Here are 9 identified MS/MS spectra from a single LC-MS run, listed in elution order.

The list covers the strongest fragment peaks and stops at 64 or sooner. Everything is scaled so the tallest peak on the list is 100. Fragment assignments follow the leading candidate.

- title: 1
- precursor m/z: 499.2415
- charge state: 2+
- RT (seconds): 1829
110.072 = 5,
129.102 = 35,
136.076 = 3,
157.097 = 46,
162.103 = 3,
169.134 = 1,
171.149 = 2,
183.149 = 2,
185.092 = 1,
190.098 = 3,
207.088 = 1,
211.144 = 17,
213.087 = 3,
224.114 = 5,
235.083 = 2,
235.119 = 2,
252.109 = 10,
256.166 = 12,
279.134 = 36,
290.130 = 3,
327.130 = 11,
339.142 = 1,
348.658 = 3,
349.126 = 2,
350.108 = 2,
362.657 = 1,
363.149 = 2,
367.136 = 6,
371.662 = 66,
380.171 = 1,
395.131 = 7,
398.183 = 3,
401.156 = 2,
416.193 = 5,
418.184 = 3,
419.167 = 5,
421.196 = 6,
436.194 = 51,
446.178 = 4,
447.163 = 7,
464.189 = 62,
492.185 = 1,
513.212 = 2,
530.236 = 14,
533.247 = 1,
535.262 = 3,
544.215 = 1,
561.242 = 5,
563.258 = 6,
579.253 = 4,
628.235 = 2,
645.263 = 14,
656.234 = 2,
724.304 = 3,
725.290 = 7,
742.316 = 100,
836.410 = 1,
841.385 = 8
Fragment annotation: 279.134 y2 +PY, 416.193 y3 +H, 530.236 y4 +N, 645.263 y5 +D, 742.316 y6 +P, 371.662 y6++, 841.385 y7 +V, 421.196 y7++, 157.097 b2 +GV, 256.166 b3 +V, 398.183 y3-H2O, 513.212 y4-NH3, 628.235 y5-NH3, 724.304 y6-H2O, 725.290 y6-NH3, 362.657 y6-H2O++, 363.149 y6-NH3++, 129.102 a2, 185.092 internal-PD-CO, 213.087 internal-PD, 224.114 internal-NH-CO, 235.119 internal-HP, 252.109 internal-NH, 327.130 internal-PDN, 367.136 internal-DNH, 464.189 internal-PDNH, 561.242 internal-PDNHP, 110.072 imm. H, 136.076 imm. Y
Leading candidate: GVVPDNHPY
Probability correct: 99%
Runners-up: none close
Precursor mass error: +2.0 ppm

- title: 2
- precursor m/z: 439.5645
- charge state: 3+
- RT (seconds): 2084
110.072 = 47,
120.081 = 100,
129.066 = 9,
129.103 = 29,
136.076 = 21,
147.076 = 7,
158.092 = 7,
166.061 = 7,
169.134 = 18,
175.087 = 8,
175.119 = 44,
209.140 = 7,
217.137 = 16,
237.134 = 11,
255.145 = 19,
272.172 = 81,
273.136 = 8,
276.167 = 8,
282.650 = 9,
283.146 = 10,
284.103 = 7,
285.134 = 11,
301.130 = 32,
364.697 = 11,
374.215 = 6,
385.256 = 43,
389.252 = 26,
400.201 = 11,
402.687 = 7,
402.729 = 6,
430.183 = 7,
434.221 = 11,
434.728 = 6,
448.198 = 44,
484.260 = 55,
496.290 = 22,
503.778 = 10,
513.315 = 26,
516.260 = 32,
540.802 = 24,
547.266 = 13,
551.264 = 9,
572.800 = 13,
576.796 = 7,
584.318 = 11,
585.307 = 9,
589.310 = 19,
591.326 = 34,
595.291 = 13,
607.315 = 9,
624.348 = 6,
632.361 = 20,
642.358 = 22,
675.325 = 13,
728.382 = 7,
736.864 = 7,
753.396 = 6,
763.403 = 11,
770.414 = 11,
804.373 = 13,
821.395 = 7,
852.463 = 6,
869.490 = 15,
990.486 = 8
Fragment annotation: 175.119 y1 +R, 272.172 y2 +P, 385.256 y3 +L, 513.315 y4 +Q, 642.358 y5 +E, 770.414 y6 +Q, 869.490 y7 +V, 503.778 y8++ +H, 585.307 y9++ +Y, 448.198 b3 +FYH, 547.266 b4 +V, 675.325 b5 +Q, 804.373 b6 +E, 402.687 b6++, 158.092 y1-NH3, 255.145 y2-NH3, 496.290 y4-NH3, 624.348 y5-H2O, 753.396 y6-NH3, 852.463 y7-NH3, 576.796 y9-NH3++, 283.146 a2, 209.140 internal-HV-CO, 237.134 internal-HV, 273.136 internal-YH-CO, 301.130 internal-YH, 400.201 internal-YHV, 110.072 imm. H, 120.081 imm. F, 136.076 imm. Y
Leading candidate: FYHVQEQLPR
Probability correct: 99%
Runners-up: none close
Precursor mass error: +3.3 ppm

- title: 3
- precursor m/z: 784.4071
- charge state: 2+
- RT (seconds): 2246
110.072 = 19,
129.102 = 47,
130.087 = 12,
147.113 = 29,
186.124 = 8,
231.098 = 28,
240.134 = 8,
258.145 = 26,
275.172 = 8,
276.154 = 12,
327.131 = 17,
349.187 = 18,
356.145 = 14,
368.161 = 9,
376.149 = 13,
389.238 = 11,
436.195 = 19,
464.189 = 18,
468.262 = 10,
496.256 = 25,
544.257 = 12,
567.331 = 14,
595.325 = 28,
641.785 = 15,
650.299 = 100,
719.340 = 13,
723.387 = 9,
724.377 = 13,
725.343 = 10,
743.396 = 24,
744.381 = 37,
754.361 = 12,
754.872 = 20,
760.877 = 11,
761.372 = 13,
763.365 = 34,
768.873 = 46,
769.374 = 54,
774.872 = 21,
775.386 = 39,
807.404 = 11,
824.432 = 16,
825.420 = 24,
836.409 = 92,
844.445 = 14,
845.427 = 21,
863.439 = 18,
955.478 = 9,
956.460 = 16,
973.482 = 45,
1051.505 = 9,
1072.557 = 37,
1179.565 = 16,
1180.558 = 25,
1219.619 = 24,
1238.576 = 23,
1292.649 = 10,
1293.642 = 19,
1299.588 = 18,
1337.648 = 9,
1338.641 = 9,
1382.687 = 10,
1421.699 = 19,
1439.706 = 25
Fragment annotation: 147.113 y1 +K, 276.154 y2 +Q[+0.9840], 389.238 y3 +L, 744.381 y6 +PEE, 845.427 y7 +T, 973.482 y8 +Q, 1072.557 y9 +V, 1219.619 y10 +F, 1382.687 y11 +Y, 1439.706 y12 +G, 186.124 b2 +KG, 349.187 b3 +Y, 496.256 b4 +F, 595.325 b5 +V, 723.387 b6 +Q, 824.432 b7 +T, 1179.565 b10 +PEE, 1292.649 b11 +L, 1421.699 b12 +Q[+0.9840], 129.102 y1-H2O, 130.087 y1-NH3, 258.145 y2-H2O, 955.478 y8-H2O, 956.460 y8-NH3, 807.404 b7-NH3, 468.262 a4, 567.331 a5, 356.145 internal-PEE, 368.161 internal-GYF
Leading candidate: KGYFVQTPEELQ[+0.9840]K
Probability correct: 98%
Runners-up: none close
Precursor mass error: +4.3 ppm

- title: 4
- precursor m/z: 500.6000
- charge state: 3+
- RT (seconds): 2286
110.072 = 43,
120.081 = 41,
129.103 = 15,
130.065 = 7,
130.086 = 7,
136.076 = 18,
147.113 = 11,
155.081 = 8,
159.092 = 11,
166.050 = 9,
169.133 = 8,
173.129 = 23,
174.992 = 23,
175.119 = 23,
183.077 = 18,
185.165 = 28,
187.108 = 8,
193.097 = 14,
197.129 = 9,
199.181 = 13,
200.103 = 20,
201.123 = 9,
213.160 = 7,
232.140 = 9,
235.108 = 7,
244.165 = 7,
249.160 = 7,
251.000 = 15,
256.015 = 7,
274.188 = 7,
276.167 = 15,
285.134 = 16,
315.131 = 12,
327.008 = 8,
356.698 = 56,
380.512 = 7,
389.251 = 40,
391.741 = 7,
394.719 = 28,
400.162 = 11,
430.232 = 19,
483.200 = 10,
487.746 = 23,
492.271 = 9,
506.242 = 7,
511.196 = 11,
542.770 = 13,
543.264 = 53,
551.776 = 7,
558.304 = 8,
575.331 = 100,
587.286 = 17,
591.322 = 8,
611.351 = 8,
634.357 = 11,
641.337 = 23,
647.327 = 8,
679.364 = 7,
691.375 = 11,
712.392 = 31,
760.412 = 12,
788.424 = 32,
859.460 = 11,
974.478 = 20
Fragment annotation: 175.119 y1 +R, 276.167 y2 +T, 389.251 y3 +L, 575.331 y4 +W, 712.392 y5 +H, 356.698 y5++, 859.460 y6 +F, 430.232 y6++, 974.478 y7 +D, 487.746 y7++, 551.776 y8++ +Q, 641.337 b5, 558.304 y4-NH3, 542.770 y8-H2O++, 543.264 y8-NH3++, 200.103 internal-AQ, 285.134 internal-FH, 315.131 internal-AQD, 400.162 internal-DFH, 110.072 imm. H, 120.081 imm. F, 159.092 imm. W
Leading candidate: [+42.0106]-RKAQDFHWLTR
Probability correct: 98%
Runners-up: none close
Precursor mass error: -0.8 ppm

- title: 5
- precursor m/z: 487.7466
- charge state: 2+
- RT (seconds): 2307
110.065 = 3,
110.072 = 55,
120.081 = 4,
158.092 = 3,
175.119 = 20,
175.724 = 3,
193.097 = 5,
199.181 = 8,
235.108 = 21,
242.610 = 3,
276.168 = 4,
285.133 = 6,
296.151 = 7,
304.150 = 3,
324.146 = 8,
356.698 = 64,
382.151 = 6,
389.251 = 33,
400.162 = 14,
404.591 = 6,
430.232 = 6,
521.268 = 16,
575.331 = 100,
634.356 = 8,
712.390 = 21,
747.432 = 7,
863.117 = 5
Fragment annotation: 175.119 y1 +R, 276.168 y2 +T, 389.251 y3 +L, 575.331 y4 +W, 712.390 y5 +H, 356.698 y5++, 430.232 y6++ +F, 400.162 b3 +DFH, 158.092 y1-NH3, 382.151 b3-H2O, 235.108 a2, 285.133 internal-FH, 296.151 internal-HW-CO, 324.146 internal-HW, 110.072 imm. H, 120.081 imm. F
Leading candidate: DFHWLTR
Probability correct: 99%
Runners-up: none close
Precursor mass error: +1.7 ppm

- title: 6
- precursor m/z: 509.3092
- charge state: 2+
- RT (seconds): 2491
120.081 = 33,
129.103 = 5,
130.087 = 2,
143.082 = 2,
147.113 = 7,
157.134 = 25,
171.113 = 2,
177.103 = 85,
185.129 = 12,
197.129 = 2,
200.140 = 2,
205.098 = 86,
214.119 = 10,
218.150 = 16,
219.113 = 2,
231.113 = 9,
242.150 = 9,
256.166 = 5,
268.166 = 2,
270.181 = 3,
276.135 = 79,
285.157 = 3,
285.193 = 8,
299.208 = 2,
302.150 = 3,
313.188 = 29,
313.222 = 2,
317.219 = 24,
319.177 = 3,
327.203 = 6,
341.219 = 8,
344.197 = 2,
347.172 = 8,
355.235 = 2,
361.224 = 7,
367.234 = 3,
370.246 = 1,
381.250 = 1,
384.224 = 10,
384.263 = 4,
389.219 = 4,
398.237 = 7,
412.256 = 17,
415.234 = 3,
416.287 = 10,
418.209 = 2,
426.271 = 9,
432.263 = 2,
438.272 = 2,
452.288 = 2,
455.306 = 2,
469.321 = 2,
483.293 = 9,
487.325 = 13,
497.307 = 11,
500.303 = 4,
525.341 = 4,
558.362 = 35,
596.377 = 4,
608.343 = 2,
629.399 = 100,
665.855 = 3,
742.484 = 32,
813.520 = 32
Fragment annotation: 147.113 y1 +K, 218.150 y2 +A, 317.219 y3 +V, 416.287 y4 +V, 487.325 y5 +A, 558.362 y6 +A, 629.399 y7 +A, 742.484 y8 +I, 813.520 y9 +A, 205.098 b2 +GF, 276.135 b3 +A, 389.219 b4 +I, 129.103 y1-H2O, 130.087 y1-NH3, 200.140 y2-H2O, 299.208 y3-H2O, 177.103 a2, 361.224 a4, 500.303 precursor-H2O++, 143.082 internal-AA, 157.134 internal-AI-CO, 171.113 internal-AV, 185.129 internal-AI, 214.119 internal-AAA, 219.113 internal-FA, 242.150 internal-AAV, 256.166 internal-AIA, 270.181 internal-AVV, 313.188 internal-AAAV, 327.203 internal-AIAA, 341.219 internal-AAVV, 120.081 imm. F
Leading candidate: GFAIAAAVVAK
Probability correct: 99%
Runners-up: none close
Precursor mass error: +1.9 ppm

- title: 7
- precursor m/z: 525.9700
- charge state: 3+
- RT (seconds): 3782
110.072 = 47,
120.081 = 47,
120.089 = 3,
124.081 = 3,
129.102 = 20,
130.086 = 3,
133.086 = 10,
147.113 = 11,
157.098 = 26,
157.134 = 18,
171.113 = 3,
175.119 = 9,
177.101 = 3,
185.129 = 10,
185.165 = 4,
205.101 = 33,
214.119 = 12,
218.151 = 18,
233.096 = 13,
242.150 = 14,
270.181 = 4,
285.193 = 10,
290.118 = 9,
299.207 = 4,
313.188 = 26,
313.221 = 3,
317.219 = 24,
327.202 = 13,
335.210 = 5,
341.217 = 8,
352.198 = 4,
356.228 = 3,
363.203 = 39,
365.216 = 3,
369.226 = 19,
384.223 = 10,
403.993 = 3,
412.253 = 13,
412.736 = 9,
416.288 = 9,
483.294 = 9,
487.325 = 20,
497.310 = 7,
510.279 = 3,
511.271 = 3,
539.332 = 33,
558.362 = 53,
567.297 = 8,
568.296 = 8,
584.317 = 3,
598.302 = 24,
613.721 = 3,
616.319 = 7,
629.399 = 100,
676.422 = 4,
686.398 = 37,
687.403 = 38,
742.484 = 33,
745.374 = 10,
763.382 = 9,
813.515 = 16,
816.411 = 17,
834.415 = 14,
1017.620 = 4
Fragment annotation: 147.113 y1 +K, 218.151 y2 +A, 317.219 y3 +V, 416.288 y4 +V, 487.325 y5 +A, 558.362 y6 +A, 629.399 y7 +A, 742.484 y8 +I, 813.515 y9 +A, 1017.620 y11 +GF, 233.096 b2 +TM, 290.118 b3 +G, 616.319 b7, 763.382 b8 +F, 834.415 b9 +A, 129.102 y1-H2O, 130.086 y1-NH3, 299.207 y3-H2O, 598.302 b7-H2O, 745.374 b8-H2O, 816.411 b9-H2O, 205.101 a2, 157.098 internal-GV, 157.134 internal-AI-CO, 171.113 internal-GL, 185.129 internal-AI, 214.119 internal-GVG, 242.150 internal-AAV, 270.181 internal-VGL, 313.188 internal-AAAV, 327.202 internal-GVGL, 341.217 internal-AAVV, 120.081 imm. F
Leading candidate: TMGVGLGFAIAAAVVAK
Probability correct: 99%
Runners-up: none close
Precursor mass error: +1.7 ppm

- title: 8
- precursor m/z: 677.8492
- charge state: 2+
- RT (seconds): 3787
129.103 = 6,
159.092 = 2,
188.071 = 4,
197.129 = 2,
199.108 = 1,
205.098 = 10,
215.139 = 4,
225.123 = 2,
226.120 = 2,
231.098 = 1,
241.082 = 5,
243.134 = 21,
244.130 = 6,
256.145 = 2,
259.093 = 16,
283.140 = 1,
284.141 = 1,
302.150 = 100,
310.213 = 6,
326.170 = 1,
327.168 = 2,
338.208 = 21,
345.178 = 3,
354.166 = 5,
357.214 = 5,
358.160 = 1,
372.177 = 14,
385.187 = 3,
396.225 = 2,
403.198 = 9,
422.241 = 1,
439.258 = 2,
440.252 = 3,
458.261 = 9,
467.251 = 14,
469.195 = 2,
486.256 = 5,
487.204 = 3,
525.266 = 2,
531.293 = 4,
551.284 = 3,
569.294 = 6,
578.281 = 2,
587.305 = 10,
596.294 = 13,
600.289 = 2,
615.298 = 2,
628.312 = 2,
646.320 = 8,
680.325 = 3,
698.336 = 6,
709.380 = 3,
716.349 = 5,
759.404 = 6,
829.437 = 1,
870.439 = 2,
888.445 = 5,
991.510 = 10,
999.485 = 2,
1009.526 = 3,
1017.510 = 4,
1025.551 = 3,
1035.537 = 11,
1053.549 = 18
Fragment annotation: 205.098 y1 +W, 302.150 y2 +P, 403.198 y3 +T, 531.293 y4 +K, 646.320 y5 +D, 759.404 y6 +L, 888.445 y7 +E, 225.123 b2 +[-17.0265]-QL, 338.208 b3 +L, 467.251 b4 +E, 596.294 b5 +E, 709.380 b6 +L, 1053.549 b9 +DKT, 284.141 y2-H2O, 385.187 y3-H2O, 628.312 y5-H2O, 870.439 y7-H2O, 999.485 y8-H2O, 578.281 b5-H2O, 1035.537 b9-H2O, 197.129 a2, 310.213 a3, 439.258 a4, 1025.551 a9, 199.108 internal-TP, 215.139 internal-LE-CO, 231.098 internal-EE-CO, 241.082 internal-EE-H2O, 243.134 internal-LE, 244.130 internal-DK, 259.093 internal-EE, 327.168 internal-DKT-H2O, 345.178 internal-DKT, 354.166 internal-LEE-H2O, 357.214 internal-LDK, 358.160 internal-ELD, 372.177 internal-LEE, 458.261 internal-LDKT, 486.256 internal-ELDK, 487.204 internal-EELD, 159.092 imm. W
Leading candidate: [-17.0265]-QLLEELDKTPW
Probability correct: 99%
Runners-up: none close
Precursor mass error: +1.6 ppm

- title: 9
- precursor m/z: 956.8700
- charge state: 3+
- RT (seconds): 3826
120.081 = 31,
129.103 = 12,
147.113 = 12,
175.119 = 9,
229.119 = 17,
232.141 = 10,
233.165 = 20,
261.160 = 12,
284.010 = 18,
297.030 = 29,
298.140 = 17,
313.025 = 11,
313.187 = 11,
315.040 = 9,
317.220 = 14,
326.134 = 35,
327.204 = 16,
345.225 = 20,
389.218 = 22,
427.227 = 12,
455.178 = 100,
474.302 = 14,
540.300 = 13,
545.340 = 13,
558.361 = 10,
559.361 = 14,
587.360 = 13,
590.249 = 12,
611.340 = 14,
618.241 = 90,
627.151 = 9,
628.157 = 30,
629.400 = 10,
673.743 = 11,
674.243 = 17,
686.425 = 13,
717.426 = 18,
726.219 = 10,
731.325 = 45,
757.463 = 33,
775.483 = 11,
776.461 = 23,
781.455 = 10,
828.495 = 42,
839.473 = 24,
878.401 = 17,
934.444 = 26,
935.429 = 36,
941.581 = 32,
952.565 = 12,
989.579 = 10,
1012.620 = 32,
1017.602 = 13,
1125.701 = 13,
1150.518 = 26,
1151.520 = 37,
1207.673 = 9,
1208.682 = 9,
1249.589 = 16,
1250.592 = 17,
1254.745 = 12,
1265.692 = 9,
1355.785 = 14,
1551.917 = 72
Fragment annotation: 147.113 y1 +K, 317.220 y3 +GI, 558.361 y5 +QL, 686.425 y6 +Q, 757.463 y7 +A, 828.495 y8 +A, 941.581 y9 +I, 1012.620 y10 +A, 1125.701 y11 +I, 1254.745 y12 +E, 1355.785 y13 +T, 1551.917 y15 +PV, 776.461 y15++, 326.134 b3 +[-17.0265]-QDV, 455.178 b4 +E, 618.241 b5 +Y, 731.325 b6 +I, 878.401 b7 +F, 935.429 b8 +G, 129.103 y1-H2O, 298.140 a3, 590.249 a5, 229.119 internal-VE, 233.165 internal-IF-CO, 261.160 internal-IF, 327.204 internal-GIVG, 611.340 internal-PVTEIA, 120.081 imm. F
Leading candidate: [-17.0265]-QDVEYIFGIVGIPVTEIAIAAQQLGIK
Probability correct: 99%
Runners-up: none close
Precursor mass error: +6.9 ppm

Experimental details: Species: Homo sapiens. Dissociation method: HCD.